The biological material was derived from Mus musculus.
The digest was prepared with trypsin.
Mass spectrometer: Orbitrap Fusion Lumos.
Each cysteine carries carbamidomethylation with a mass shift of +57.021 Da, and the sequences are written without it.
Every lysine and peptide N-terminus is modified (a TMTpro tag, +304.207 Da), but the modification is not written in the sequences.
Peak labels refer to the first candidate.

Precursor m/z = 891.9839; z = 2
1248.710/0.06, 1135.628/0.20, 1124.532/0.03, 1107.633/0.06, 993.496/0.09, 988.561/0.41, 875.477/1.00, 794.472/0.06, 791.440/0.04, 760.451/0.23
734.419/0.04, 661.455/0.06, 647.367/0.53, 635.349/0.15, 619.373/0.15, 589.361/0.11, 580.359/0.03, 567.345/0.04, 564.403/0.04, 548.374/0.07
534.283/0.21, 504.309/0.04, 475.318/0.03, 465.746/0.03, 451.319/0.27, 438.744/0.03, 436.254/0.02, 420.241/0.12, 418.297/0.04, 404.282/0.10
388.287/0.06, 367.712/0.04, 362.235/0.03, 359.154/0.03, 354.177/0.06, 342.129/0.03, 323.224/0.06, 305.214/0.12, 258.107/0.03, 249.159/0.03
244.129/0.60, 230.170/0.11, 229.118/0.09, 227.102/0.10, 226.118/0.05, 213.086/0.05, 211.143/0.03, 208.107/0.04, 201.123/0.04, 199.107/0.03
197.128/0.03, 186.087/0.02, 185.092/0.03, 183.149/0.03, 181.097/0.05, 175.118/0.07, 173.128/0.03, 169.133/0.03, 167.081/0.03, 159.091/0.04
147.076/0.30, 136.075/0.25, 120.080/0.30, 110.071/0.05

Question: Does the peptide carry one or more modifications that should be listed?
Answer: No, nothing to report.

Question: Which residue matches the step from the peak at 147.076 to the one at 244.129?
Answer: The match is proline (P): gap 97.053, residue mass 97.053.

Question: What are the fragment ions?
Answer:
147.076	y1+ +Q
244.129	y2+ +P
420.241	b1+ +D
534.283	b2+ +N
647.367	b3+ +I
760.451	b4+ +I
875.477	b5+ +D
988.561	b6+ +L
1135.628	b7+ +F
1248.710	b8+ +L
226.118	y2-H2O+
227.102	y2-NH3+
354.177	y3-H2O+
619.373	a3+
1107.633	a7+
201.123	int ID-CO
229.118	int ID
120.080	F immonium
136.075	Y immonium
305.214	intact tag

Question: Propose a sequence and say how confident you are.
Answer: DNIIDLFLYQPQ
ID confidence: high

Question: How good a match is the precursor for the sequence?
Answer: The theoretical m/z is 891.9835, which gives an error of +0.5 ppm.

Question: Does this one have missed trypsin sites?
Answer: None were missed.

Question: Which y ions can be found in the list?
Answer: y1 and y2.

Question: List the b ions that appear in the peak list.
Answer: b1, b2, b3, b4, b5, b6, b7 and b8.